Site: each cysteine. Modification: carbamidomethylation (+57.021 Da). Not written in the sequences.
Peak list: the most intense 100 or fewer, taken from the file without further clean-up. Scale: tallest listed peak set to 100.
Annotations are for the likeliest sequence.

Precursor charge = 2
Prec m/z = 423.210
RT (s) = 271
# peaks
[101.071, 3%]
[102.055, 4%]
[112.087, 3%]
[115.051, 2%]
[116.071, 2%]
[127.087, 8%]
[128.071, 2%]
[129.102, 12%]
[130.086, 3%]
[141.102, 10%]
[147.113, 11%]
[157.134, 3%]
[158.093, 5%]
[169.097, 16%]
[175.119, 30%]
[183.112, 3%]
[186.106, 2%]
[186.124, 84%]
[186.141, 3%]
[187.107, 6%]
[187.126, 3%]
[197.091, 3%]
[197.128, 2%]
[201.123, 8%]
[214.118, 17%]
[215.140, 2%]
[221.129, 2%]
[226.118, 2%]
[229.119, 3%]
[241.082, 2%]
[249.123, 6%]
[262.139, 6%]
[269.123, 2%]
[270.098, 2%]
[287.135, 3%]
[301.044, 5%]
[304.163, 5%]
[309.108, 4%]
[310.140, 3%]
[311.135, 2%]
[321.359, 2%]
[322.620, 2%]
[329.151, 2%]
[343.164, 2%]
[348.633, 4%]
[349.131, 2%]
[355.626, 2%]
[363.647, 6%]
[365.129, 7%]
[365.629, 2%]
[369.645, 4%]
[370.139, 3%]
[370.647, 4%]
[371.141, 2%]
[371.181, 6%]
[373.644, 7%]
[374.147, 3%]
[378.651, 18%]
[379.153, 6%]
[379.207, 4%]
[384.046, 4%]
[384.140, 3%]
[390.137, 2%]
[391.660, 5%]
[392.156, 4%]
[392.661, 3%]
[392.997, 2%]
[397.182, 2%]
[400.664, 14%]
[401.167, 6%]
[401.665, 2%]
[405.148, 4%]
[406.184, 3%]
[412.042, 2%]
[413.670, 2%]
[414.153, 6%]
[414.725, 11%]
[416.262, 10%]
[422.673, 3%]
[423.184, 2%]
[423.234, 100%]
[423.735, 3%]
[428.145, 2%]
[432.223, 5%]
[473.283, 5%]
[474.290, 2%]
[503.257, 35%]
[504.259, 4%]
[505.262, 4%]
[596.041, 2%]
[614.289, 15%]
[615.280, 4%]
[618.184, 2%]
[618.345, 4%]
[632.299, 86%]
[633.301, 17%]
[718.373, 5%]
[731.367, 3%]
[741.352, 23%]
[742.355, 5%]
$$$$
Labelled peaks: 175.119 [y1 +R] | 304.163 [y2 +E] | 432.223 [y3 +Q] | 503.257 [y4 +A] | 632.299 [y5 +E] | 731.367 [y6 +V] | 214.118 [b2 +NV] | 343.164 [b3 +E] | 158.093 [y1-17] | 287.135 [y2-17] | 614.289 [y5-18] | 197.091 [b2-17] | 186.124 [a2] | 201.123 [int(VE-28)] | 229.119 [int(VE)] | 101.071 [Imm-Q] | 102.055 [Imm-E] | 112.087 [Imm-R-17] | 187.126 [a2 isotope] | 504.259 [y4 isotope] | 633.301 [y5 isotope]
ID: NVEAQER
Probability: 99%
Molecular formula: C33H56N12O14; Matched intensity: 42%

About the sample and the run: Species of origin: Marchantia polymorpha. Experimental condition: run type: fraction series; material: thallus with rhizoids; pooled conditions: Tak-1, Tak-2, Mpfer-1, Mpmri-1; extract: strong cation exchange fractionation; fraction: SCX fraction 5. enzyme=trypsin. Fragment spectra were generated by HCD and measured on Q Exactive Plus.